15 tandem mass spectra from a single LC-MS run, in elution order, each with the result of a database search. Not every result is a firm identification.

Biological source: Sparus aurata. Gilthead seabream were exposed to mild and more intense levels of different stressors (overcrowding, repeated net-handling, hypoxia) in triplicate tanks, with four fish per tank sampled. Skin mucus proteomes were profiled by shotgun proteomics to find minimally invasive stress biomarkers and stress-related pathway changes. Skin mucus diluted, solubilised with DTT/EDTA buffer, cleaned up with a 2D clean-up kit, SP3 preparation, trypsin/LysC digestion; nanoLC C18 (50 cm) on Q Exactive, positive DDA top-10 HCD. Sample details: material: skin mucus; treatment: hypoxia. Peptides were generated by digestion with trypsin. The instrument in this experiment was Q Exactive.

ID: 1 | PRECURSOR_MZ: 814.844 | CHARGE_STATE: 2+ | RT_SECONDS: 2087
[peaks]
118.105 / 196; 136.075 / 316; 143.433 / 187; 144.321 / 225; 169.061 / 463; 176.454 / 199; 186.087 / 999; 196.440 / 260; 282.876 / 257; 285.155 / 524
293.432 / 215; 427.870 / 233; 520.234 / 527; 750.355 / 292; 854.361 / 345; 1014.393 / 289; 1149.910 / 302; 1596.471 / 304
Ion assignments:
520.234 y(5)
854.361 y(8)
1014.393 y(9)
186.087 b(2)
285.155 b(3)
169.061 b(2)-NH3
136.075 immonium Y
Suggested sequence: GQVC[Carbamidomethyl]GLC[Carbamidomethyl]GNYDGNSK
Confidence: high, 90%
Calculated mass: 1627.6719 Da; Backbone bonds with an ion: 5 of 14; Order taken from the database: G1-Q2, C4-L6, G8-Y10, D11-K15

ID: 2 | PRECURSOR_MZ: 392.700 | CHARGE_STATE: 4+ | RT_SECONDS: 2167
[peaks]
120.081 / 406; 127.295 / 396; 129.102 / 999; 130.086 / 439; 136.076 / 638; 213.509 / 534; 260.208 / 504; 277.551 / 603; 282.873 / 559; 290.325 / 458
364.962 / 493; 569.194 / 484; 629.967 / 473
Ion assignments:
129.102 b(2)++
120.081 immonium F
Suggested sequence: KKEFEATIEGMER
Confidence: low, 60%
Also possible: other (low, 40%)

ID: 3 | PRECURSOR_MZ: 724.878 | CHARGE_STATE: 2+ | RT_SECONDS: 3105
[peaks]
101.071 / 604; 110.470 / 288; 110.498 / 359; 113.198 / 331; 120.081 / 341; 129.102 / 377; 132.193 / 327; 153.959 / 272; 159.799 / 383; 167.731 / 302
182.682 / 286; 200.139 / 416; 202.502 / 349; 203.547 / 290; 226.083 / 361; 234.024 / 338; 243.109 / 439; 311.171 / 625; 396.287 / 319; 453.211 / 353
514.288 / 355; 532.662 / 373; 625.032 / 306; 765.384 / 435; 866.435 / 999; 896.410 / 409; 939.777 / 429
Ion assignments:
765.384 y(6)
866.435 y(7)
243.109 b(2)
129.102 y(1)-H2O
226.083 b(2)-NH3
453.211 b(4)-NH3
101.071 a(1)
120.081 immonium F
Suggested sequence: QNINITFQQQSK
Confidence: high, 90%
Calculated mass: 1447.7419 Da; Backbone bonds with an ion: 3 of 11; Order taken from the database: Q1-N2, I3-I5, F7-K12

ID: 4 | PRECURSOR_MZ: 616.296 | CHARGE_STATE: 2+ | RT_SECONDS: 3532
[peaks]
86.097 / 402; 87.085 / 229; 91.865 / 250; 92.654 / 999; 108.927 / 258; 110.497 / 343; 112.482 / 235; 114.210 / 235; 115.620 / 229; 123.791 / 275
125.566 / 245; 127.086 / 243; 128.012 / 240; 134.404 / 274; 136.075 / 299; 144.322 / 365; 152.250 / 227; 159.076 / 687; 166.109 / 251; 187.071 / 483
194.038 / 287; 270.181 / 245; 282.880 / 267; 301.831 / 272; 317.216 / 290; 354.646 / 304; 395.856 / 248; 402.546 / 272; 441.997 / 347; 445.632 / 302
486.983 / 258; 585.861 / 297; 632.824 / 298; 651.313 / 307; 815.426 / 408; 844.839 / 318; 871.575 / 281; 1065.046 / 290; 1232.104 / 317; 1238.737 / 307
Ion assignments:
317.216 y(3)
815.426 y(7)
187.071 b(2)
159.076 a(2)
136.075 immonium Y
Suggested sequence: DATETSFYAVK
Confidence: high, 90%
Calculated mass: 1230.5768 Da; Backbone bonds with an ion: 3 of 10; Order taken from the database: D1-A2, T3-E4, T5-Y8, A9-K11

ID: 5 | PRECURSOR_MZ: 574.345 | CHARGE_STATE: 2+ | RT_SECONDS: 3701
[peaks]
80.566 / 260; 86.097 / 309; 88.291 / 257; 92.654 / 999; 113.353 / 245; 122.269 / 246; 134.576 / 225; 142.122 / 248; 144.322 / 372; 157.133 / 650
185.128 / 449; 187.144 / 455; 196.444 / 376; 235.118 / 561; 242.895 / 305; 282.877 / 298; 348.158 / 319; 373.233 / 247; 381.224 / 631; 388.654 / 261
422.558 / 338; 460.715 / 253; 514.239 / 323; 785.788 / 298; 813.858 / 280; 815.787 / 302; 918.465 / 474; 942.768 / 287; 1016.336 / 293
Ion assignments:
381.224 y(3)
185.128 b(2)
157.133 a(2)
86.097 immonium L/I
Suggested sequence: AIADLAVIPHK
Confidence: low, 60%
Also possible: other (low, 40%)

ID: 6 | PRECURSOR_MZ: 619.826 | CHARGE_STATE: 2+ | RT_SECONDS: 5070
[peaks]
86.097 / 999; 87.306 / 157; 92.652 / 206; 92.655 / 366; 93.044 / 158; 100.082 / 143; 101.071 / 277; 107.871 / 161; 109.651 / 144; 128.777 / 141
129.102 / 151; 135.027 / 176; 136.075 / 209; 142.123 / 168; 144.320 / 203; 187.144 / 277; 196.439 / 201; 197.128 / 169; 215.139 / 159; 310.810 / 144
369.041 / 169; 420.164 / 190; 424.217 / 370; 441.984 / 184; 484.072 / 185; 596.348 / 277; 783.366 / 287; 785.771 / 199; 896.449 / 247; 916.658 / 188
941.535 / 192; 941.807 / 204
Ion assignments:
424.217 y(3)
783.366 y(6)
896.449 y(7)
215.139 b(2)
129.102 y(1)-H2O
197.128 b(2)-H2O
187.144 a(2)
86.097 immonium L/I
101.071 immonium Q
136.075 immonium Y
Suggested sequence: LTQLDLMNYK
Confidence: high, 90%
Calculated mass: 1237.6377 Da; Backbone bonds with an ion: 4 of 9; Order taken from the database: L1-T2, D5-M7, N8-K10

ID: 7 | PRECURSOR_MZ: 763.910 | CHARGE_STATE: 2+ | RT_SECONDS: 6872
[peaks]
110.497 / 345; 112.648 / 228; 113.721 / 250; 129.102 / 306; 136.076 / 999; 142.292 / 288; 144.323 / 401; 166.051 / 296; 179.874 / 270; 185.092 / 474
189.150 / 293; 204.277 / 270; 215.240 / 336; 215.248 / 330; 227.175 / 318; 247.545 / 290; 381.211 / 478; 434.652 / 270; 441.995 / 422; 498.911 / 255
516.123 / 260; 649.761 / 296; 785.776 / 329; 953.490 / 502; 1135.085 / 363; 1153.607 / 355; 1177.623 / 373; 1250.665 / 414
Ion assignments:
381.211 y(3)
953.490 y(9)
1153.607 y(11)
1250.665 y(12)
129.102 y(1)-H2O
136.076 immonium Y
Suggested sequence: LYPSLSTIGDVSFK
Confidence: high, 90%
Calculated mass: 1525.8028 Da; Backbone bonds with an ion: 4 of 13; Order taken from the database: L1-Y2, S4-L5, S6-V11, S12-K14

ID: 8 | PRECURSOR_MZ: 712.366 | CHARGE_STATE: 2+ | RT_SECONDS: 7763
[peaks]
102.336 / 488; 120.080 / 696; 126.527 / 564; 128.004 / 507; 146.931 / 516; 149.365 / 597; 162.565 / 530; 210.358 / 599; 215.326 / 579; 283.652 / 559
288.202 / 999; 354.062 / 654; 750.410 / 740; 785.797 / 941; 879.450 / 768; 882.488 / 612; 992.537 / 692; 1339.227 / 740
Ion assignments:
288.202 y(2)
750.410 y(6)
879.450 y(7)
992.537 y(8)
120.080 immonium F
Suggested sequence: AGTAMLESFIDLR
Confidence: high, 90%
Calculated mass: 1422.7177 Da; Backbone bonds with an ion: 4 of 12; Order taken from the database: A1-M5, S8-D11, L12-R13

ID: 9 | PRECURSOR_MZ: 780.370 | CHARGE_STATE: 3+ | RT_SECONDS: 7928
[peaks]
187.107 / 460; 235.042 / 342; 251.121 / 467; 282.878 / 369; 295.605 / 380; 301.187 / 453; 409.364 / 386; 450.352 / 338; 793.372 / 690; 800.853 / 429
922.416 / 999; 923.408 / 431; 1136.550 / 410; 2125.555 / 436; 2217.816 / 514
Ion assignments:
301.187 y(3)
793.372 y(7)
922.416 y(8)
1136.550 y(10)
187.107 b(2)
Suggested sequence: SVVDSLDIENMTIEDDYVGPK
Confidence: high, 90%
Calculated mass: 2338.0886 Da; Backbone bonds with an ion: 5 of 20; Order taken from the database: S1-V2, V3-M11, T12-I13, D15-V18, G19-K21

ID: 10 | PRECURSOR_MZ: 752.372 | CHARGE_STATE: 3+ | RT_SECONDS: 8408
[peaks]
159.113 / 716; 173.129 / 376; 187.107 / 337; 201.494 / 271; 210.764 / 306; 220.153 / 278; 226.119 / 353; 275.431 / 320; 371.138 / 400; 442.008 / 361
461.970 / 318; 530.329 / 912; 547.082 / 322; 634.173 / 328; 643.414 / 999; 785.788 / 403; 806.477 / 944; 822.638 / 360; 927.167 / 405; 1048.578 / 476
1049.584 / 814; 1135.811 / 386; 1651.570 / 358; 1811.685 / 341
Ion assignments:
530.329 y(4)
643.414 y(5)
806.477 y(6)
1048.578 y(8)
187.107 b(2)
159.113 a(2)
Suggested sequence: SVEEC[Carbamidomethyl]VFDLQNQYILLER
Confidence: high, 90%
Calculated mass: 2254.0940 Da; Backbone bonds with an ion: 5 of 17; Order taken from the database: S1-V2, E3-Q10, N11-Q12, L15-R18

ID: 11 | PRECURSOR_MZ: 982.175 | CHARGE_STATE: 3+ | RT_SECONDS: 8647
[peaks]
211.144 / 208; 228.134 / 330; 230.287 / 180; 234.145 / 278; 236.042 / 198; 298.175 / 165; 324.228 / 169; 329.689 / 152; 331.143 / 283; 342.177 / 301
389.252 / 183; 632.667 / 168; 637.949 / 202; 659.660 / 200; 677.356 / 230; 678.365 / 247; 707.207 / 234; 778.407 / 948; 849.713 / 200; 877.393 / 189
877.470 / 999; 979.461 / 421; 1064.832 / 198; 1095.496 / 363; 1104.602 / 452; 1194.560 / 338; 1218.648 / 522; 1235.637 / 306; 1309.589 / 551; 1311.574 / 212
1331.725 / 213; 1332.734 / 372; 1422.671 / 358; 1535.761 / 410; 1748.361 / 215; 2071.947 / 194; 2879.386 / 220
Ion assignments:
677.356 y(7)
778.407 y(8)
877.470 y(9)
1104.602 y(11)
1218.648 y(12)
1331.725 y(13)
331.143 internal-IC[Carbamidomethyl]G
342.177 internal-LNN
Suggested sequence: EKEPSSDAVINIC[Carbamidomethyl]GILNNLVTSSSVAAR
Confidence: low, 60%
Also possible: other (low, 40%)

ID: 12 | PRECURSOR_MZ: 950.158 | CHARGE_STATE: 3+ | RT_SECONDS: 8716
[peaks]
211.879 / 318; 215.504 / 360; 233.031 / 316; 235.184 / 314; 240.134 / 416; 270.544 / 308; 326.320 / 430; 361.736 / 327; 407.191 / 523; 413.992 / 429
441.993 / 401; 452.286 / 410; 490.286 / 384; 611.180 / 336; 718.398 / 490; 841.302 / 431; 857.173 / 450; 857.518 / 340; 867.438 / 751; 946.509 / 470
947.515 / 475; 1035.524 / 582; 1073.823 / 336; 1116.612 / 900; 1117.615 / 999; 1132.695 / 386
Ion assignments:
490.286 y(4)
718.398 y(6)
946.509 y(8)
1116.612 y(10)
240.134 b(3)
452.286 b(5)
867.438 b(8)
1035.524 b(10)
947.515 y(8) 13C
1117.615 y(10) 13C
Suggested sequence: APAVIWNDPAEETGPIAGILDIDTLEK
Confidence: high, 90%
Calculated mass: 2847.4542 Da; Backbone bonds with an ion: 8 of 26; Order taken from the database: A1-A3, V4-I5, W6-D8, P9-A10, E11-A17, G18-I19, L20-D21, I22-D23, T24-K27

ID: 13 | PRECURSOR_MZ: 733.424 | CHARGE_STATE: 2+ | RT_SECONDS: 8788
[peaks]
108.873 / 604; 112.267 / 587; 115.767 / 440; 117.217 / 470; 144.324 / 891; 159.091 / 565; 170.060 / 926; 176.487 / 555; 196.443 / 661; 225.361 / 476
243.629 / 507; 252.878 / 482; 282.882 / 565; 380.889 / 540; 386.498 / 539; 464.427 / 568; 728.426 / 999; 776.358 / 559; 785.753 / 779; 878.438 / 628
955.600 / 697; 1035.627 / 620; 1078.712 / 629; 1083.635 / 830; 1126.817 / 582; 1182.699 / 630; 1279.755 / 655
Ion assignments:
728.426 y(6)
1083.635 y(9)
1182.699 y(10)
1279.755 y(11)
159.091 immonium W
Suggested sequence: WPVELLETLLPR
Confidence: high, 90%
Calculated mass: 1464.8341 Da; Backbone bonds with an ion: 4 of 11; Order taken from the database: E4-L6, E7-R12

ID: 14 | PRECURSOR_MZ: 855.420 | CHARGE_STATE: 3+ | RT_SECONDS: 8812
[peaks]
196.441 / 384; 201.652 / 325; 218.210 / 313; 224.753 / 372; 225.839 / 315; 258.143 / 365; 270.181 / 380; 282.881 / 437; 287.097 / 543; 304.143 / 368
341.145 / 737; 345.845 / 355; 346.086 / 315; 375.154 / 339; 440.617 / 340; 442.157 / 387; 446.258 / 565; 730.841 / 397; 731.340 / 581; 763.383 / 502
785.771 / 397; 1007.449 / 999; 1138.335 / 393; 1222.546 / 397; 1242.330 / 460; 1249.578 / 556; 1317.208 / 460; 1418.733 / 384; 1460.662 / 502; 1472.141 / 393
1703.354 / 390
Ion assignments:
446.258 y(4)
763.383 y(7)
1007.449 y(9)
1249.578 y(11)
1460.662 y(13)
730.841 y(13)++
287.097 b(3)
731.340 b(7)
258.143 y(2)-H2O
341.145 internal-PNE
Suggested sequence: GNDLSMLIFLPNEIEDDTTGLEK
Confidence: high, 90%
Calculated mass: 2563.2364 Da; Backbone bonds with an ion: 7 of 22; Order taken from the database: G1-D3, L4-L7, I8-L10, P11-N12, E13-I14, E15-D16, D17-T19, G20-K23

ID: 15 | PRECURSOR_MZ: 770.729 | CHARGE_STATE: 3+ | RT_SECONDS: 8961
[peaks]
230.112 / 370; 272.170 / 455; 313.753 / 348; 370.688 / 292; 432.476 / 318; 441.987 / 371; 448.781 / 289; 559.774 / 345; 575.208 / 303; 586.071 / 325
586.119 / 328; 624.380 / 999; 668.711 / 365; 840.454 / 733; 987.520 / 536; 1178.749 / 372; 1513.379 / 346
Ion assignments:
272.170 y(2)
624.380 y(6)
840.454 y(8)
987.520 y(9)
Suggested sequence: NGFMNLALPFFAFSEPIAAPR
Confidence: low, 60%
Also possible: other (low, 40%)